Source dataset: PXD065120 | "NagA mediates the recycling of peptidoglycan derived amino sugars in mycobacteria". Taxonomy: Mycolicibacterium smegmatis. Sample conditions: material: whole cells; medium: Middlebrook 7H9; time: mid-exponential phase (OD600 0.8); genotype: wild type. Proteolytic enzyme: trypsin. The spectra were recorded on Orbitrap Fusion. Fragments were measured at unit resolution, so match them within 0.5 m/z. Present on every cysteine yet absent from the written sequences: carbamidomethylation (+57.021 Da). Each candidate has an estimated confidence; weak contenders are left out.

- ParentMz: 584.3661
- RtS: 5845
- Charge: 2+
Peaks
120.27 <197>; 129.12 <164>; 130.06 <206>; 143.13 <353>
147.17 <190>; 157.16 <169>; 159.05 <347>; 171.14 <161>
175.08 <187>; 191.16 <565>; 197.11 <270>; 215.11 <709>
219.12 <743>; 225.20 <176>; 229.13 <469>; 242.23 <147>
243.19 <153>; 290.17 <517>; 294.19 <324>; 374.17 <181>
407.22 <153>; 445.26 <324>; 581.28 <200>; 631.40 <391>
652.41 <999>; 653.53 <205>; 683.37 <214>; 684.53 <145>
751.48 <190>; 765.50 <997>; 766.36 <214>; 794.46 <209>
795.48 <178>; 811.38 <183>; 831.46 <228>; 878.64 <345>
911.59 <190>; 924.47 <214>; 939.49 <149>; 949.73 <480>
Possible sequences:
1. AFAILGRPLPL	secure, 99%
Calculated mass: 1166.7176 Da
Intensity explained: 47%
Cleavages seen: 5 of 10
Stretches of unproven order: A1-F2, G6-L9, P10-L11
Assignments: 652.41 -> y6; 765.50 -> y7; 219.12 -> b2; 191.16 -> a2; 290.17 -> b3; 949.73 -> y9; 229.13 -> y2; 878.64 -> y8; 766.36 -> y7 iso1; 653.53 -> y6 iso1; 911.59 -> a9; 939.49 -> b9